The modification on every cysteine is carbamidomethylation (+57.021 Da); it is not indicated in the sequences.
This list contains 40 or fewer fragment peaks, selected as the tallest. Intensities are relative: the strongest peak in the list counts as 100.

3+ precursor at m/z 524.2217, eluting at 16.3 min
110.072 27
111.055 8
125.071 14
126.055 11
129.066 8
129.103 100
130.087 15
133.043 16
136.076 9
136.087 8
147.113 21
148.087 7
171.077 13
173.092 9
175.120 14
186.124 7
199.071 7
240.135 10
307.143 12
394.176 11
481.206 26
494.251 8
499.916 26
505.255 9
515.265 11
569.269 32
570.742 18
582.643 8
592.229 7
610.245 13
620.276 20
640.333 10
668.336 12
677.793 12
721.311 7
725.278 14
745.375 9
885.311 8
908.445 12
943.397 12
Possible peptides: {"ESDVRVCDESSCK": "almost certain, 99%"}
Elemental formula: C59H99N19O27S2
Mass error: +2.1 ppm
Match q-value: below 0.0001
Neutral mass: 1569.643 Da
Order taken from the database: R5-V6
Fragment annotation: 147.11 -> y1 +K, 307.14 -> y2 +C, 394.18 -> y3 +S, 481.21 -> y4 +S, 610.25 -> y5 +E, 725.28 -> y6 +D, 885.31 -> y7 +C, 570.74 -> y9^2 +RV, 620.28 -> y10^2 +V, 677.79 -> y11^2 +D, 721.31 -> y12^2 +S, 129.10 -> y1-18, 130.09 -> y1-17, 199.07 -> b2-18, 569.27 -> b5-18, 668.34 -> b6-18, 943.40 -> b8-18, 133.04 -> imm. C(cam)

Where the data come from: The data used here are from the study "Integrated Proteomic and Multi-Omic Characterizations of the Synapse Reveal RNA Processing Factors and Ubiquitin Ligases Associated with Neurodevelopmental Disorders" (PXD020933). Organisms in this study: Homo sapiens and Mus musculus. The sample: strain: hiPSC-derived induced neurons; material: induced neurons; time: 3 weeks; extract: postsynaptic density fraction. Proteins were cut into peptides with trypsin. Spectra were acquired by HCD fragmentation; the instrument was Q Exactive.